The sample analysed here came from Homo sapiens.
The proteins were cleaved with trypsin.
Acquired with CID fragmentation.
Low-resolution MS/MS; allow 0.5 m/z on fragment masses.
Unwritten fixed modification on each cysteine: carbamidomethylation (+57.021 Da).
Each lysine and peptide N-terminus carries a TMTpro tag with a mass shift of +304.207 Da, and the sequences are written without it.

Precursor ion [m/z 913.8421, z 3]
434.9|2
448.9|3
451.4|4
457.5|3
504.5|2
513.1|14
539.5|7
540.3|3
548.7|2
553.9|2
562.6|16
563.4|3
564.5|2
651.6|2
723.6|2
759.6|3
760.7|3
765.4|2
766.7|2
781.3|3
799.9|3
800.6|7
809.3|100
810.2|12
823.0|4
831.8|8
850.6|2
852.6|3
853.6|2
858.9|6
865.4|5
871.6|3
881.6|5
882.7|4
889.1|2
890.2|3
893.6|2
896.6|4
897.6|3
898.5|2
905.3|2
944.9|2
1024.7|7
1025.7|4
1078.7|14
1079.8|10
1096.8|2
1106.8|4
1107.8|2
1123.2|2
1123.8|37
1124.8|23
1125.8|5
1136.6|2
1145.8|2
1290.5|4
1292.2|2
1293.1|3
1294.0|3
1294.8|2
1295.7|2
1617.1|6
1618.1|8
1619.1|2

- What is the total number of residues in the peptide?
  Number of residues: 19.

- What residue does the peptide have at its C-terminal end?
  K (lysine).

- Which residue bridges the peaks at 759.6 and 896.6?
  The difference is 137.0, which corresponds to histidine (H), residue mass 137.1.

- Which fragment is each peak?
  451.4 y1 +K, 651.6 y3 +SL, 852.6 y5 +SN, 1078.7 y7 +PE, 1617.1 y12, 809.3 y12++, 759.6 b4, 896.6 b5 +H, 448.9 b5++, 1024.7 b6 +Q, 513.1 b6++, 1123.8 b7 +V, 562.6 b7++, 831.8 b12++, 1106.8 b7-NH3, 897.6 b5 isotope, 1025.7 b6 isotope, 1079.8 y7 isotope, 1107.8 b7-NH3 isotope, 1124.8 b7 isotope

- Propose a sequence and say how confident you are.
  LLNNHQVPPQSEPESNSLK
Match confidence: high, 99%

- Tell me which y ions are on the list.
  y1, y3, y5, y7 and y12.